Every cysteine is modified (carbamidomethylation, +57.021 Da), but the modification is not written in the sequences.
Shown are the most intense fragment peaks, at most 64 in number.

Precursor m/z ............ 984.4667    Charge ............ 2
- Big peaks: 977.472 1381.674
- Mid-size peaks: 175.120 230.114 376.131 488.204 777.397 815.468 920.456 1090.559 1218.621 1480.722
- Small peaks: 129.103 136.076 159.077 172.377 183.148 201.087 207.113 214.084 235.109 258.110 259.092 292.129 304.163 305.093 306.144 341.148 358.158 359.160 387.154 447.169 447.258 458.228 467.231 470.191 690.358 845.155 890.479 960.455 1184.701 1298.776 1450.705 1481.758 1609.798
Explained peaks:
ion	m/z
y1 +R	175.120
y2 +E	304.163
y3 +Y	467.231
y7	920.456
y8 +G	977.472
y9 +L	1090.559
y10 +Q	1218.621
y11 +Y	1381.674
y13 +EV	1609.798
b2 +TG	159.077
b3 +A	230.114
b4 +E	359.160
b5 +E	488.204
y8-17	960.455
b4-18	341.148
b5-18	470.191
internal-AE	201.087
internal-GAE	258.110
internal-EE	259.092
internal-YQ	292.129
internal-GAEE	387.154
imm(Y)	136.076
Matches: {"TGAEEVYQLGPLNEYER": "firm, 99%"}
Theoretical neutral mass: 1966.9272 Da | Precursor mass error: -4.3 ppm | Explained intensity: 65% | Backbone bonds with an ion: 12 of 16 | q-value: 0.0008 | Observed mass: 1966.919 Da | Order not shown by the fragments: T1-G2, P11-E14

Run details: organism=Arabidopsis thaliana. Sample conditions: genotype: PRR9:PRR9-GFP transgenic; material: seedlings; treatment: blue light 40 µmol m-2 s-1; time: 5 h blue light from ZT0 (ZT5); medium: MS medium with 3% sucrose; extract: GFP-Trap immunoprecipitation of PRR9-GFP, on-bead trypsin digest. The peptides come from proteins digested with trypsin. The peptide ions were fragmented by HCD; the mass spectrometer was Orbitrap Fusion Lumos.